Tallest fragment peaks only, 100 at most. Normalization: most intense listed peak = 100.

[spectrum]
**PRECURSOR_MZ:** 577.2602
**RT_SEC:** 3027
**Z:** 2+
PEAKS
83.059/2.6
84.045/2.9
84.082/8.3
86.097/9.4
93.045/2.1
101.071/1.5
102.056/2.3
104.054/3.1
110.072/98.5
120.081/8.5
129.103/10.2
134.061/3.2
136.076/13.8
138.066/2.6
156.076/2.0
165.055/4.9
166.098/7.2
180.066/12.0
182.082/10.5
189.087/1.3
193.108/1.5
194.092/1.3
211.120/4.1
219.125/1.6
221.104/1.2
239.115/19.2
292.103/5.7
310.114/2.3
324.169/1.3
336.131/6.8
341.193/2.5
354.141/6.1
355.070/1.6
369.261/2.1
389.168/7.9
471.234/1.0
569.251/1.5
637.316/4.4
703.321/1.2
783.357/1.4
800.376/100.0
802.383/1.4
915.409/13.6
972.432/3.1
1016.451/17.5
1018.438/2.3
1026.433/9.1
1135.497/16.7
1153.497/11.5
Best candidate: HTDPSRFMY (99%)
PTMs: none
Calculated monoisotopic mass: 1152.5022 Da
Mass error: +3.1 ppm
Matched intensity: 68%
Backbone bonds with an ion: 5 of 8
Measured neutral mass: 1152.506 Da
Residues the ladder does not order: S5-M8
Assigned peaks: M immonium = 104.054, H immonium = 110.072, F immonium = 120.081, Y immonium = 136.076, y1 = 182.082, a2 = 211.120, b2-H2O = 221.104, b2 = 239.115, b3-H2O = 336.131, int PSR = 341.193, b3 = 354.141, y5 = 703.321, y6-NH3 = 783.357, y6 = 800.376, y7 = 915.409, b8 = 972.432, y8 = 1016.451

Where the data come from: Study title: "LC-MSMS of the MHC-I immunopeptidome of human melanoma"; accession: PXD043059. The sample was taken from Homo sapiens. The peptides were analyzed without enzymatic digestion. For these measurements the instrument was orbitrap.